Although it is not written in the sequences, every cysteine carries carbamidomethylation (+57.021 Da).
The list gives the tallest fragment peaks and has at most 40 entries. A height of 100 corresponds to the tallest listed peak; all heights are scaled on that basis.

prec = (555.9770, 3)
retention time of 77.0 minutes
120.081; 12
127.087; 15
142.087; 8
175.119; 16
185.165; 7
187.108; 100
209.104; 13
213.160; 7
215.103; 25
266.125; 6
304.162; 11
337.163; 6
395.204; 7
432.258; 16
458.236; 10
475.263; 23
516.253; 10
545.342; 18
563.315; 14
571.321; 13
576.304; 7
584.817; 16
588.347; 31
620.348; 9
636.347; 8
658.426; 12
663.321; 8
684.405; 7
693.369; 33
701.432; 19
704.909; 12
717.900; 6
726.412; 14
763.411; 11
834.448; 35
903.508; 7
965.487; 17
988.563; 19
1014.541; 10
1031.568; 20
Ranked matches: {"DVLVAHGAAMLLK(carb)ER": "90%"}
Chemical formula: C72H124N22O21S
Calculated mass: 1664.9032 Da
Mass error: +3.6 ppm
Share of listed intensity explained: 68%
Observed mass: 1664.909 Da
Residues whose order the peaks leave open: D1-V2, L3-A5, G7-A8
Fragment ions: y1 = 175.119; internal VL-CO = 185.165; a2 = 187.108; internal AH = 209.104; internal VL = 213.160; b2 = 215.103; internal AHG = 266.125; y2 = 304.162; internal AHGA = 337.163; y3-NH3 = 458.236; y3 = 475.263; y4-NH3 = 571.321; y10-NH3^2 = 576.304; y10^2 = 584.817; y4 = 588.347; y5-NH3 = 684.405; y5 = 701.432; y13-NH3^2 = 717.900; y13^2 = 726.412; b8 = 763.411; b9 = 834.448; y7 = 903.508; b10 = 965.487; y9-NH3 = 1014.541; y9 = 1031.568

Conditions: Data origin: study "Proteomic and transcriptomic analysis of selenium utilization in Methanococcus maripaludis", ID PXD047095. The origin of the sample is Methanococcus maripaludis. Enzyme used for proteolysis: trypsin. Data were collected with HCD fragmentation on Q Exactive.